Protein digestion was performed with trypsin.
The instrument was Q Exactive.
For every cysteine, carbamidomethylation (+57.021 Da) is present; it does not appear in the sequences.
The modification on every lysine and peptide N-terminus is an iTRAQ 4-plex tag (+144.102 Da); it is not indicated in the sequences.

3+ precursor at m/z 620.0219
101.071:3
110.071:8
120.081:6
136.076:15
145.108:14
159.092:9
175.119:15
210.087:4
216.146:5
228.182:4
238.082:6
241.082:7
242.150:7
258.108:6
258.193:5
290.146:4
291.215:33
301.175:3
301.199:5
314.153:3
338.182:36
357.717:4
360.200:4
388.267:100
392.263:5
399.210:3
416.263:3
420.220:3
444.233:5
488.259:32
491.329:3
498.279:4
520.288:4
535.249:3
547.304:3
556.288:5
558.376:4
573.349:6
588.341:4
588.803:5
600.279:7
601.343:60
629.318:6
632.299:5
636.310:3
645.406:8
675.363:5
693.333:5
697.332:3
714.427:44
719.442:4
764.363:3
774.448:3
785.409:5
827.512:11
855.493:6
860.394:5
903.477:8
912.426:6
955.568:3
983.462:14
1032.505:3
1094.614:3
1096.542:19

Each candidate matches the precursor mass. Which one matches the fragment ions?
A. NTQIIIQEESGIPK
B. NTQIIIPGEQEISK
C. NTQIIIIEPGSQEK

A fits best.

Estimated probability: 0.99
Peak assignments: 101.071 -> imm Q; 145.108 -> intact tag; 242.150 -> int QI; 258.108 -> int QE; 291.215 -> y1; 360.200 -> b2; 388.267 -> y2; 488.259 -> b3; 558.376 -> y4; 573.349 -> a4; 601.343 -> b4; 645.406 -> y5; 714.427 -> b5; 774.448 -> y6; 827.512 -> b6; 955.568 -> b7